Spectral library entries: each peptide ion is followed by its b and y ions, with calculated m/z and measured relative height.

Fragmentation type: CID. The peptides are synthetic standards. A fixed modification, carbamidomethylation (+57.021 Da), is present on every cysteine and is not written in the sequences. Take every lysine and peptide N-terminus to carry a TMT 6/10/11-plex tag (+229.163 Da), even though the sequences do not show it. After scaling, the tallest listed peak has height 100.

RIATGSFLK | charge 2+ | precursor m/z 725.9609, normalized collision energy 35
	1065.651	100 (y8)
	376.276	83 (y1)
	1075.646	67 (b8)
	952.567	46 (y7)
	386.271	43 (b1)
	489.360	39 (y2)
	881.529	27 (y6)
	780.482	26 (y5)
	962.562	26 (b7)
	538.327	19 (b8++)
	636.428	19 (y3)
	570.393	14 (b3)
	481.785	11 (b7++)
	499.355	11 (b2)
	815.494	9 (b6)
	671.440	8 (b4)
	408.250	2 (b6++)
	533.329	1 (y8++)
	728.462	1 (b5)

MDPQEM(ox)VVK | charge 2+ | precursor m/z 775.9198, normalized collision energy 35
	476.238	100 (b2)
	1075.602	65 (y7)
	1076.495	25 (b7)
	376.276	10 (y1)
	475.344	10 (y2)
	1175.564	10 (b8)
	701.349	5 (b4)
	721.448	5 (y4)
	830.392	5 (b5)

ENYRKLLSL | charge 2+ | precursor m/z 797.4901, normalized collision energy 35
	688.427	100 (b7++)
	731.943	82 (b8++)
	618.387	66 (y8++)
	631.885	31 (b6++)
	561.366	17 (y7++)
	575.343	16 (b5++)
	802.560	11 (y5)
	473.256	9 (b2)
	1235.767	9 (y8)
	359.213	8 (b1)
	636.319	5 (b3)
	958.661	4 (y6)
	1121.724	4 (y7)
	479.834	2 (y6++)
	1262.762	2 (b6)
	445.302	1 (y4)
	1375.846	1 (b7)

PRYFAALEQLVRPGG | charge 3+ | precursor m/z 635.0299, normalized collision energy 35
	589.332	100 (b8++)
	598.367	89 (y6)
	837.488	75 (b12++)
	653.361	69 (b9++)
	524.811	44 (b7++)
	485.283	42 (y5)
	709.903	38 (b10++)
	726.426	33 (y7)
	468.269	31 (b6++)
	710.883	29 (y13++)
	855.468	28 (y8)
	759.438	23 (b11++)
	230.114	18 (y3)
	864.493	18 (b5)
	935.530	18 (b6)
	386.215	16 (y4)
	1039.589	13 (y10)
	483.324	12 (b2)
	432.750	9 (b5++)
	520.298	9 (y10++)
	968.552	7 (y9)
	1048.614	7 (b7)
	793.456	6 (b4)
	242.166	5 (b2++)
	323.697	5 (b3++)
	428.238	5 (y8++)
	1110.627	5 (y11)
	1177.657	5 (b8)
	327.223	3 (b1)
	363.716	3 (y7++)
	397.232	3 (b4++)
	243.145	2 (y5++)
	555.817	2 (y11++)
	1420.758	2 (y13)

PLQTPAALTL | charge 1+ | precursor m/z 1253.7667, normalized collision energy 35
	1021.624	100 (b8)
	669.413	80 (b4)
	908.540	77 (b7)
	1122.672	58 (b9)
	568.366	47 (b3)
	837.503	27 (b6)
	440.307	12 (b2)
	585.361	4 (y6)
	686.408	2 (y7)
	766.466	2 (b5)

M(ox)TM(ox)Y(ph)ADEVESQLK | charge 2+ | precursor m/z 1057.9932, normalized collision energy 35
	704.450	100 (y4)
	1061.604	66 (y7)
	376.276	58 (y1)
	833.493	55 (y5)
	932.561	50 (y6)
	1411.536	38 (b9)
	1739.711	37 (b12)
	489.360	35 (y2)
	1176.631	22 (y8)
	1183.425	21 (b7)
	1247.668	20 (y9)
	1282.493	20 (b8)
	377.206	18 (b1)
	1738.781	17 (y12)
	617.418	15 (y3)
	1490.698	15 (y10)
	939.355	13 (b5)
	1637.733	9 (y11)
	478.253	6 (b2)
	625.289	6 (b3)
	868.318	6 (b4)
	1626.627	5 (b11)
	869.894	4 (y12++)
	1498.568	3 (b10)
	624.338	1 (y9++)

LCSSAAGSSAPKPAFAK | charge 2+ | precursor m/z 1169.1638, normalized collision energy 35
	1121.546	100 (b10)
	1216.782	65 (y7)
	762.471	58 (y5)
	1575.856	46 (b12)
	819.423	24 (b6)
	1518.904	23 (y11)
	1050.509	21 (b9)
	981.530	20 (b16++)
	946.011	18 (b15++)
	1119.729	18 (y6)
	1287.819	18 (y8)
	963.477	16 (b8)
	748.386	13 (b5)
	872.477	13 (b14++)
	1374.851	13 (y9)
	1589.942	13 (y12)
	1962.052	12 (b16)
	594.381	11 (y3)
	788.432	10 (b12++)
	998.040	10 (y16++)
	376.276	9 (y1)
	876.445	8 (b7)
	1891.015	8 (b15)
	677.349	7 (b4)
	1218.599	7 (b11)
	1461.883	7 (y10)
	1748.011	7 (y14)
	1995.073	7 (y16)
	447.313	6 (y2)
	918.025	6 (y15++)
	1743.946	6 (b14)
	503.285	5 (b2)
	795.474	5 (y12++)
	874.509	5 (y14++)
	1660.979	5 (y13)
	731.445	4 (y10++)
	759.956	4 (y11++)
	830.993	4 (y13++)
	836.958	4 (b13++)
	1835.043	4 (y15)
	590.317	3 (b3)
	343.254	2 (b1)
	665.418	2 (y4)
	687.929	2 (y9++)
	644.413	1 (y8++)

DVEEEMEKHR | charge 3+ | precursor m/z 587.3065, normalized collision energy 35
	793.400	100 (b9++)
	465.263	44 (y5++)
	724.871	40 (b8++)
	529.784	38 (y6++)
	708.361	28 (y9++)
	831.393	24 (b5)
	573.308	23 (b3)
	702.351	23 (b4)
	335.222	21 (y3++)
	345.197	11 (b1)
	175.119	9 (y1)
	594.306	8 (y7++)
	1091.476	8 (b7)
	444.266	5 (b2)
	312.178	3 (y2)
	658.827	3 (y8++)
	669.436	3 (y3)
	962.434	3 (b6)
	399.743	2 (y4++)
	798.478	2 (y4)
	1448.734	1 (b8)

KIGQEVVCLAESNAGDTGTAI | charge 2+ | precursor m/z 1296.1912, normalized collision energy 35
	1065.567	100 (b16++)
	1212.772	70 (b7)
	1113.703	39 (b6)
	979.543	38 (b14++)
	1230.644	35 (b20++)
	1485.886	32 (b9)
	1556.923	31 (b10)
	1685.966	31 (b11)
	843.487	27 (b11++)
	1014.635	24 (b5)
	778.965	18 (b10++)
	1195.125	18 (b19++)
	944.024	16 (b13++)
	1372.802	16 (b8)
	1144.601	14 (b18++)
	587.428	12 (b1)
	887.003	12 (b12++)
	1008.053	12 (b15++)
	1116.091	10 (b17++)
	700.512	9 (b2)
	885.592	9 (b4)
	1772.998	9 (b12)
	1887.041	8 (b13)
	1958.078	7 (b14)
	757.534	5 (b3)
	906.416	3 (y10)
	1106.496	3 (y12)
	1379.611	3 (y14)
	705.341	2 (y8)
	819.384	2 (y9)
	1035.459	2 (y11)
	1219.580	2 (y13)
	634.304	1 (y7)

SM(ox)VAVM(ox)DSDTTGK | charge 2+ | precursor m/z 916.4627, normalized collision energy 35
	837.452	100 (y6)
	635.393	81 (y4)
	995.474	46 (b7)
	1197.533	40 (b9)
	1198.582	26 (y9)
	733.412	25 (b5)
	634.343	24 (b4)
	1099.514	22 (y8)
	1269.619	19 (y10)
	952.478	15 (y7)
	433.297	14 (y2)
	563.306	14 (b3)
	880.447	9 (b6)
	464.238	8 (b2)
	534.345	8 (y3)
	376.276	6 (y1)
	1368.688	6 (y11)
	317.202	5 (b1)
	750.419	5 (y5)
	1399.628	3 (b11)
	1456.650	3 (b12)
	1515.723	3 (y12)
	758.365	2 (y12++)
	1082.506	2 (b8)
	1298.581	2 (b10)

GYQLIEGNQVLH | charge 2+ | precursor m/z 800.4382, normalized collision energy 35
	1444.800	100 (b11)
	1331.716	62 (b10)
	933.524	56 (b6)
	691.398	55 (b4)
	804.482	36 (b5)
	1232.647	28 (b9)
	667.352	24 (y6)
	578.314	20 (b3)
	1104.589	16 (b8)
	269.161	15 (y2)
	990.546	11 (b7)
	657.346	10 (y11++)
	909.479	8 (y8)
	1022.563	6 (y9)
	450.255	5 (b2)
	368.229	3 (y3)
	496.288	3 (y4)
	398.701	2 (y7++)
	511.785	2 (y9++)
	610.331	2 (y5)
	1150.621	2 (y10)
	1313.685	2 (y11)
	287.192	1 (b1)
	575.814	1 (y10++)

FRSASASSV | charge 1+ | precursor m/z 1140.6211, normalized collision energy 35
	1023.542	100 (b8)
	533.340	61 (b2)
	936.510	26 (b7)
	849.478	25 (b6)
	377.239	21 (b1)
	764.390	20 (y8)
	691.409	16 (b4)
	620.372	14 (b3)
	778.441	13 (b5)